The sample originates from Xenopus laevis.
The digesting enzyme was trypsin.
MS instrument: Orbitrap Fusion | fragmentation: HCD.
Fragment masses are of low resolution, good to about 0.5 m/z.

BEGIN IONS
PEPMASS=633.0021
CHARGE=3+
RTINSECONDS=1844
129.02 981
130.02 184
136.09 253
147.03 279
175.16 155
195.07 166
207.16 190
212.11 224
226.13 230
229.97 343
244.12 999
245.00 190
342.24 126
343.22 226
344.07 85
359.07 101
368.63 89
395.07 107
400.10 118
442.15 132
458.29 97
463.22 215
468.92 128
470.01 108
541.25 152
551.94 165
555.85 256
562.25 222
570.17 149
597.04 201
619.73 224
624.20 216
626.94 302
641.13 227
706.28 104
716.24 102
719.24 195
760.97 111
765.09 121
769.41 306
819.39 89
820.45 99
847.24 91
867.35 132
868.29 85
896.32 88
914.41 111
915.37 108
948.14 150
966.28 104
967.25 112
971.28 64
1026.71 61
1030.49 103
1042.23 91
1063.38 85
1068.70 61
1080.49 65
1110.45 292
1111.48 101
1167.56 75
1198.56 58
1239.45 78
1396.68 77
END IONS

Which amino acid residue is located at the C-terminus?
Lysine [K].

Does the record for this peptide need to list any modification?
No modifications to list.

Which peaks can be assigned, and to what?
ion	m/z
y2	244.12
y1-H2O	129.02
a2	229.97
prec-H2O 3+	626.94
y10	1110.45
y1	147.03
y10 2+	555.85
y2-H2O	226.13
y3	343.22
y11 2+	619.73
b13-H2O 2+	719.24
y5	541.25
b5-H2O	570.17
y4	442.15
y14-H2O 2+	760.97
y8	914.41
y13 2+	706.28
b3	359.07
y10 M+1	1111.48
y15 2+	820.45

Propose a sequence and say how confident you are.
QETQTAKPVEDEVVVPK (confidence 98%)

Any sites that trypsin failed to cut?
No.

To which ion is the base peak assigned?
Peak m/z 244.12 -> y2: the last 2 residues (PK), charge 1+.

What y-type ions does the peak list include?
y1, y2, y3, y4, y5, y8, y10, y11, y13 and y15.